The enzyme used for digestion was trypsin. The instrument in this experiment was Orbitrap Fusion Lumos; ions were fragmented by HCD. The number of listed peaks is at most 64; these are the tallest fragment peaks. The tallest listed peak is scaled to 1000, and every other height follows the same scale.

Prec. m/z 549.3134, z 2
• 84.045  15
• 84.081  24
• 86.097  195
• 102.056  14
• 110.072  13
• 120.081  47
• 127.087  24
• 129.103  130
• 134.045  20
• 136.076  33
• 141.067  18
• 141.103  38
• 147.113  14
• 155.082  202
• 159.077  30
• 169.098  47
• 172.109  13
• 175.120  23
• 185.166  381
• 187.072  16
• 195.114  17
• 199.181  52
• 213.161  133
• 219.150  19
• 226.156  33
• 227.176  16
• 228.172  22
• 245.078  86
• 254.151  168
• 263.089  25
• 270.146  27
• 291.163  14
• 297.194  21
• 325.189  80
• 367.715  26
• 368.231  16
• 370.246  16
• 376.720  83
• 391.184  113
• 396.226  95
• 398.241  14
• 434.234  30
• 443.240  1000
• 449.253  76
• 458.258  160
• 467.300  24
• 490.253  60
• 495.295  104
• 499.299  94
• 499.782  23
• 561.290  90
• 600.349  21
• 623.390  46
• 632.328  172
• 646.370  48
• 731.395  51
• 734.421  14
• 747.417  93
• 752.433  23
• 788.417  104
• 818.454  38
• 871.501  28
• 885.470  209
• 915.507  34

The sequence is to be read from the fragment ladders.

The neutral mass calculated from the precursor m/z 549.3134 and charge 2+ is 1096.612 Da.

y ladder as read from the C-terminus, with water plus a proton (19.018) as the base:
y1 134.045: +115.027 = D
y2 263.089: +129.044 = E
y3 391.184: +128.095 = K
y4 490.253: +99.069 = V
y5 561.290: +71.037 = A
y6 632.328: +71.038 = A
y7 731.395: +99.067 = V
y8 788.417: +57.022 = G
y9 885.470: +97.053 = P
MH+ - last y ion: 212.15 = a gap, perhaps L/I + V

Putting the steps together: [212.15 Da]PGVAAVKED. This is not a full sequence.

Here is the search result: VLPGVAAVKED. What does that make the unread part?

Gap 212.15 -> VL (212.152)
The peptide's calculated mass is 1096.613 Da.

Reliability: 99%
Matched peaks:
mz,ion
84.045,E-H2O immonium
84.081,K-NH3 immonium
86.097,L/I immonium
102.056,E immonium
127.087,internal PG-CO
134.045,y1
155.082,internal PG
185.166,a2
213.161,b2
228.172,internal VK
245.078,y2-H2O
254.151,internal PGV
263.089,y2
325.189,internal PGVA
370.246,internal AAVK
391.184,y3
396.226,internal PGVAA
434.234,y9-H2O 2+
443.240,y9 2+
490.253,y4
495.295,internal PGVAAV
499.782,y10 2+
561.290,y5
632.328,y6
731.395,y7
788.417,y8
885.470,y9